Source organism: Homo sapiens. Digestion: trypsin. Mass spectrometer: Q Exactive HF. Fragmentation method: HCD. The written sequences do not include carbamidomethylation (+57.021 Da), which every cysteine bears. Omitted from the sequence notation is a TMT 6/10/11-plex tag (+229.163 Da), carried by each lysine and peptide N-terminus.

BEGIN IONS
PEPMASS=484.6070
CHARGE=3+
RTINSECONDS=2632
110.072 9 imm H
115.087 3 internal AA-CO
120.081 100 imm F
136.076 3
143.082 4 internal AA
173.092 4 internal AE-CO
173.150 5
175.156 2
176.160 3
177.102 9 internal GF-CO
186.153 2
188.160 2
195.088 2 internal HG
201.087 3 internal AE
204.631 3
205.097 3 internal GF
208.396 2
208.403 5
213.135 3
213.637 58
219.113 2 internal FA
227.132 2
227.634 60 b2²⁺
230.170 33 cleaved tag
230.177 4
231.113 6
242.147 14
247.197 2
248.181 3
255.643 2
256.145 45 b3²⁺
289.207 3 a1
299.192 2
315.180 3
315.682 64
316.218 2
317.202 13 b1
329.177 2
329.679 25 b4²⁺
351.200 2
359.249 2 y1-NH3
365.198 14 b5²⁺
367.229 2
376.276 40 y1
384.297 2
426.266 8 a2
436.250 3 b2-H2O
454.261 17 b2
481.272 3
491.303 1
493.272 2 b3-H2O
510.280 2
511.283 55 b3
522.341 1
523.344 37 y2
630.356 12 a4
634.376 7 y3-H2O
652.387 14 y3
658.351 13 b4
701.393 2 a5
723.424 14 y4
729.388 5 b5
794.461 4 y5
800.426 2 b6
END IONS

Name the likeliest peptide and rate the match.
#1 SHGFAAEFK (99%)